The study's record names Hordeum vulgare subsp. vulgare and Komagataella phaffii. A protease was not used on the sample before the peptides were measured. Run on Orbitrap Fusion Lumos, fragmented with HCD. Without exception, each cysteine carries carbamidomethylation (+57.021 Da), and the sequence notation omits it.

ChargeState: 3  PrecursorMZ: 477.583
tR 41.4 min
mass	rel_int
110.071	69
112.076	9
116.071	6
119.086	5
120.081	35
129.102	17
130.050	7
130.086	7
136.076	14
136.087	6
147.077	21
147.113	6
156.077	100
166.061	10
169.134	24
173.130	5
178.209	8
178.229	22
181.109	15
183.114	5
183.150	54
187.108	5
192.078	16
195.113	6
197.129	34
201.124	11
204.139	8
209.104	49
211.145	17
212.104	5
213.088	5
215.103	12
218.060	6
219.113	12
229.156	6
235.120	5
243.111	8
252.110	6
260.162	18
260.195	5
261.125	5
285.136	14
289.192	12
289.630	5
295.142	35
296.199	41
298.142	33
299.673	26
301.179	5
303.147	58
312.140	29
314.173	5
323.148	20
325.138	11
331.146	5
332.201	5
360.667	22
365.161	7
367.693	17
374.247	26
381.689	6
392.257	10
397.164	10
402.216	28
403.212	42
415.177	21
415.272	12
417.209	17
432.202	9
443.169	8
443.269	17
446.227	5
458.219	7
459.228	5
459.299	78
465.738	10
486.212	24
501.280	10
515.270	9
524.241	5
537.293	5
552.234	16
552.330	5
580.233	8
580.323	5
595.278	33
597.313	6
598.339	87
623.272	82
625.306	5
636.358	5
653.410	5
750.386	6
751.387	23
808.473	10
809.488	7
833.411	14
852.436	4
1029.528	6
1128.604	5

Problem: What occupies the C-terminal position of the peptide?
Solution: The residue is histidine (H).

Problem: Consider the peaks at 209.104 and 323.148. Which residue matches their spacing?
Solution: The spacing comes out at 114.044. That corresponds to asparagine (N), residue mass 114.043.

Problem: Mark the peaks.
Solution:
156.077: y1
303.147: y2
402.216: y3
501.280: y4
598.339: y5
299.673: y5²⁺
808.473: y7
209.104: b2
323.148: b3
486.212: b4
623.272: b5
312.140: b5²⁺
360.667: b6²⁺
833.411: b7
417.209: b7²⁺
465.738: b8²⁺
1029.528: b9
515.270: b9²⁺
1128.604: b10
285.136: y2-H2O
181.109: a2
458.219: a4
595.278: a5
169.134: int PV-CO
183.150: int PL-CO
197.129: int PV
211.145: int PL
235.120: int HP
252.110: int HN
296.199: int PVV
415.177: int HNY
443.269: int PVVF
552.234: int HNYH
653.410: int PLPVVF
110.071: Imm-H
120.081: Imm-F
136.076: Imm-Y

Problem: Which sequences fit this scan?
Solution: AHNYHPLPVVFH (prob. 99%)

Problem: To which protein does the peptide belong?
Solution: Ornithine aminotransferase (CAR2, F2QWH8, Komagataella phaffii), residues 21 to 32.

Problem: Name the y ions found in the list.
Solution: y1, y2, y3, y4, y5 and y7.

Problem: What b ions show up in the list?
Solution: b2, b3, b4, b5, b6, b7, b8, b9 and b10.